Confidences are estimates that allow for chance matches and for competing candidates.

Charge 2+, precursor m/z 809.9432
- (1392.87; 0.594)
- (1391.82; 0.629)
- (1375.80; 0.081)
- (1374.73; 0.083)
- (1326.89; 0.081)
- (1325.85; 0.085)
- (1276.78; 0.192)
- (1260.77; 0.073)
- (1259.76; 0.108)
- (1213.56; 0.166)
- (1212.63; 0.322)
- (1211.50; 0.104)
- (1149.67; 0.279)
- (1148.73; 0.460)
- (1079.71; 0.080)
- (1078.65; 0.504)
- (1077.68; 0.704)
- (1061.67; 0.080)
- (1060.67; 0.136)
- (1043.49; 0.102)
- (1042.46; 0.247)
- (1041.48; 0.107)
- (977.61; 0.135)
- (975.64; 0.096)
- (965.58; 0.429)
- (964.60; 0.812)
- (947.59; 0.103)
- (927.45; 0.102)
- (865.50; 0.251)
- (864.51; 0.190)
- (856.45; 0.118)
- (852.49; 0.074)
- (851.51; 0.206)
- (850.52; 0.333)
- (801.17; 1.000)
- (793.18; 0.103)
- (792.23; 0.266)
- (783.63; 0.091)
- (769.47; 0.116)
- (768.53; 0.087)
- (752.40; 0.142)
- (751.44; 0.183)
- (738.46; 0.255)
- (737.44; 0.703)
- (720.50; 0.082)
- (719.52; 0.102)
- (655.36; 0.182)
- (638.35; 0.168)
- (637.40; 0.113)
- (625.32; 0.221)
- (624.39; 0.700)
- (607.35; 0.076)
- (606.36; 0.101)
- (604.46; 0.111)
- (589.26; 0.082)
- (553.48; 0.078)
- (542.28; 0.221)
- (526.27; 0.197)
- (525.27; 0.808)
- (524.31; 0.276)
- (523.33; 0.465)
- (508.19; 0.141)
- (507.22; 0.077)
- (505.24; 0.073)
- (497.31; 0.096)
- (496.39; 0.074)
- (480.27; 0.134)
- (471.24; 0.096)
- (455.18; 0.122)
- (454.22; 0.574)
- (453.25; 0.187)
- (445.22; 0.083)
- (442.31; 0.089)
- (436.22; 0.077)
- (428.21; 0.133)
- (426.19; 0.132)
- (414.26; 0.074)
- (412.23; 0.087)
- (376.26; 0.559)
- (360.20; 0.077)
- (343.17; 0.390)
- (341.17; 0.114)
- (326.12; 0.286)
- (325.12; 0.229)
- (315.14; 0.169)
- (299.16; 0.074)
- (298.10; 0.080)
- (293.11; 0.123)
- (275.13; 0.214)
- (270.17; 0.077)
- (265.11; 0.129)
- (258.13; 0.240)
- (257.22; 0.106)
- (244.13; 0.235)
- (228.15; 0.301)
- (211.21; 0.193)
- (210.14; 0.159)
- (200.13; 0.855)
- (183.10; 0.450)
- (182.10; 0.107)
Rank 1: QVDQALNILTFTQK - 99%
Precursor mass error: -0.5 ppm; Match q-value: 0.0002; Measured neutral mass: 1617.872 Da; Order not shown by the fragments: Q1-V2, Q13-K14
Interpreted peaks:
200.13	a2
210.14	b2-18
211.21	b2-17
228.15	b2
257.22	y2-18
275.13	y2
315.14	a3
325.12	b3-18
326.12	b3-17
343.17	b3
376.26	y3
453.25	b4-18
454.22	b4-17
455.18	b4-17 M+1
471.24	b4
505.24	y4-18
523.33	y4
525.27	b5-17
526.27	b5-17 M+1
542.28	b5
606.36	y5-18
624.39	y5
625.32	y5 M+1
637.40	b6-18
638.35	b6-17
655.36	b6
737.44	y6
738.46	y6 M+1
751.44	b7-18
769.47	b7
801.17	prec-18(2+)
850.52	y7
851.51	y7 M+1
864.51	b8-18
865.50	b8-17
947.59	y8-17
964.60	y8
965.58	y8 M+1
977.61	b9-18
1060.67	y9-17
1061.67	y9-17 M+1
1077.68	y9
1078.65	y9 M+1
1148.73	y10
1149.67	y10 M+1
1259.76	y11-17
1260.77	y11-17 M+1
1276.78	y11
1374.73	y12-17
1375.80	y12-17 M+1
1391.82	y12
1392.87	y12 M+1

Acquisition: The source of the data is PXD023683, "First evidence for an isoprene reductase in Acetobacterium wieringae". The sample: organism: enrichment culture (Acetobacterium wieringae and Comamonas sp.); material: cells; medium: H2/bicarbonate minimal medium; treatment: no isoprene; time: 10 days. Digested with trypsin. Recorded with HCD fragmentation (instrument: Orbitrap Fusion Lumos). Fragment masses are of low resolution, good to about 0.5 m/z.